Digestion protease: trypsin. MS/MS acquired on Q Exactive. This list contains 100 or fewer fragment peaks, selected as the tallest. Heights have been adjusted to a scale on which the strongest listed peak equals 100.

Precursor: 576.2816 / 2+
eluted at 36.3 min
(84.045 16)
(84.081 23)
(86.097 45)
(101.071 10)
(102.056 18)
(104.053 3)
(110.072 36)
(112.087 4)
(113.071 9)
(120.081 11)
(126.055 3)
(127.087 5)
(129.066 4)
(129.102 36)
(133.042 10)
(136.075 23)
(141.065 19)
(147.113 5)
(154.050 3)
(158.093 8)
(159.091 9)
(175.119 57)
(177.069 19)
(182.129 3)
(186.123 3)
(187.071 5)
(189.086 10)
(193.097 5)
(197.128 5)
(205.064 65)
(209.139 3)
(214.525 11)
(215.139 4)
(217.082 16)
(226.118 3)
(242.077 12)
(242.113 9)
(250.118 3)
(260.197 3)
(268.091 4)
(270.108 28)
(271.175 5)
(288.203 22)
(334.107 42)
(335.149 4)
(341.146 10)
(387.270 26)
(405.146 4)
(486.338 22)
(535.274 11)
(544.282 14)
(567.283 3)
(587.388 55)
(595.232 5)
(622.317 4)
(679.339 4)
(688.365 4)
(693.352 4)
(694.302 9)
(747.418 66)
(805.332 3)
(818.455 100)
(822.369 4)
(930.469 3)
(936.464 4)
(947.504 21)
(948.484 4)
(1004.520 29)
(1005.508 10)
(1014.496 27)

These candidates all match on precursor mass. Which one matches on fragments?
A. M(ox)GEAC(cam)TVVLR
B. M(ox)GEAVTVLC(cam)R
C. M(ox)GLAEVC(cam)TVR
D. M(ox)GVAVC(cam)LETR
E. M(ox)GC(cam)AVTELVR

A
Tally of matched b and y ions: 12 for A, 9 for B, 5 for C, 4 for D and 5 for E.

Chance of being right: 99%
Ion assignments: 84.045 (imm E-H2O); 86.097 (imm L/I); 102.056 (imm E); 104.053 (imm M); 112.087 (imm R-NH3); 133.042 (imm C(cam)); 141.065 (b2-CH4SO+); 158.093 (y1-NH3+); 175.119 (y1+); 177.069 (a2+); 187.071 (GE internal); 205.064 (b2+); 270.108 (b3-CH4SO+); 271.175 (y2-NH3+); 288.203 (y2+); 334.107 (b3+); 341.146 (b4-CH4SO+); 387.270 (y3+); 405.146 (b4+); 486.338 (y4+); 544.282 (prec-CH4SO++); 587.388 (y5+); 747.418 (y6+); 818.455 (y7+); 930.469 (y8-NH3+); 947.504 (y8+); 1004.520 (y9+)